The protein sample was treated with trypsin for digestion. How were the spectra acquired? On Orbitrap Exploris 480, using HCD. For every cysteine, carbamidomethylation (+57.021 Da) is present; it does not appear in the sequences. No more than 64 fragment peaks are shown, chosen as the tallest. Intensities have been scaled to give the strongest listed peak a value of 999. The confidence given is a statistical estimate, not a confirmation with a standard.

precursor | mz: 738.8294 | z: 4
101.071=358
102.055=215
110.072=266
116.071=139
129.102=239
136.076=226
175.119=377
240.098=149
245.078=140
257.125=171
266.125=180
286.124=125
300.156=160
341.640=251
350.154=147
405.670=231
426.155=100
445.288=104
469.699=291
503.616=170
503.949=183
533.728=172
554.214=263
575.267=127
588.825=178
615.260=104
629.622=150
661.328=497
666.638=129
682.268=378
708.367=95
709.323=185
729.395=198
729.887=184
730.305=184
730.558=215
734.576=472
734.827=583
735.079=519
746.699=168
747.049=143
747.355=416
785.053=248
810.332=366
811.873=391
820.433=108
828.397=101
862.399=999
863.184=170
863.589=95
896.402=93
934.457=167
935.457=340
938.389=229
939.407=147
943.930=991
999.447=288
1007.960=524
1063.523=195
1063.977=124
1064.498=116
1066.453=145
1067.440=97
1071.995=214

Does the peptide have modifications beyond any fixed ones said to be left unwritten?
No, none.

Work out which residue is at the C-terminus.
Arginine, R.

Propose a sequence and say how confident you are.
HQCQQQQQYTEGDKRVCLQSCDR [secure]

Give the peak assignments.
mz,ion
101.071,immonium Q
102.055,immonium E
110.072,immonium H
136.076,immonium Y
175.119,y1+
257.125,internal QQ
266.125,b2+
341.640,b5++
405.670,b6++
426.155,b3+
469.699,b7++
533.728,b8++
554.214,b4+
575.267,y14+++
615.260,b9++
629.622,y15+++
661.328,y10++
682.268,b5+
730.305,b11++
734.576,precursor-NH3++++
734.827,precursor-NH3++++ isotope
735.079,precursor-NH3++++ 2nd isotope
747.355,y12++
810.332,b6+
811.873,y13++
862.399,y14++
896.402,y21+++
938.389,b7+
943.930,y15++
999.447,b16-NH3++
1007.960,b16++
1066.453,b8+
1071.995,y17++

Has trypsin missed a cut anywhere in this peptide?
2 left uncut: after K14 and R15.

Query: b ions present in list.
b2, b3, b4, b5, b6, b7, b8, b9, b11 and b16.

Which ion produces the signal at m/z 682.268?
m/z 682.268 is labelled b5+, which refers to the first 5 residues (HQCQQ), charge 1+.